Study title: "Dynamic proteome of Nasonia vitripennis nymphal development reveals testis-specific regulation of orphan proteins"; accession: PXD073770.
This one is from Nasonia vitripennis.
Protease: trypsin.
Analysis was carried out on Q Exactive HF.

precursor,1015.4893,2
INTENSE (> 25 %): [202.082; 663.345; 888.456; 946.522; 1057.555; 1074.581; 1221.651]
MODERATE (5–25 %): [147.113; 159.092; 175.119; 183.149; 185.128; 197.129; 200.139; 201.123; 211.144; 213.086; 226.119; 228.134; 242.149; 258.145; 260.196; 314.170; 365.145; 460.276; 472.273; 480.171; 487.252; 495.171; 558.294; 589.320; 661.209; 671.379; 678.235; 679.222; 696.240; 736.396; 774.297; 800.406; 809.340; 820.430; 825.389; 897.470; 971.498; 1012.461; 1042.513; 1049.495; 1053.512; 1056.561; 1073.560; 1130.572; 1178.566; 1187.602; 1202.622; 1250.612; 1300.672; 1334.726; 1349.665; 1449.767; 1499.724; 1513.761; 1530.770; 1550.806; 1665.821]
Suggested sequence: SNYDTDIFQPLFEAIEK (99%)
Modifications: none
Calculated mass: 2028.9680 Da
Precursor mass error: -2.0 ppm
Intensity explained: 55%
Bonds covered: 11 of 16
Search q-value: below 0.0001
Protein: Alanine--tRNA ligase (A0A7M7IZ57)
Location: 279-295
Taxon: Nasonia vitripennis
Neutral mass: 2028.964 Da
Order not fixed by the main ion series: S1-N2, P10-F12, A14-E16
Peak labels: {"946.522": "y_8", "1221.651": "y_10", "202.082": "b_2", "1057.555": "y_9-NH3", "1074.581": "y_9", "460.276": "y_4", "183.149": "int(PL-CO)", "1449.767": "y_12", "696.240": "b_6", "558.294": "int(PLFEA)", "1334.726": "y_11", "495.171": "int(YDTD)", "147.113": "y_1", "226.119": "int(QP)", "211.144": "int(PL)", "589.320": "y_5", "365.145": "b_3", "1550.806": "y_13", "671.379": "int(PLFEAI)", "678.235": "b_6-H2O", "1056.561": "y_9-H2O", "314.170": "int(EAI)", "1665.821": "y_14", "480.171": "b_4", "258.145": "y_2-H2O", "679.222": "b_6-NH3", "185.128": "int(AI)", "487.252": "int(PLFE)"}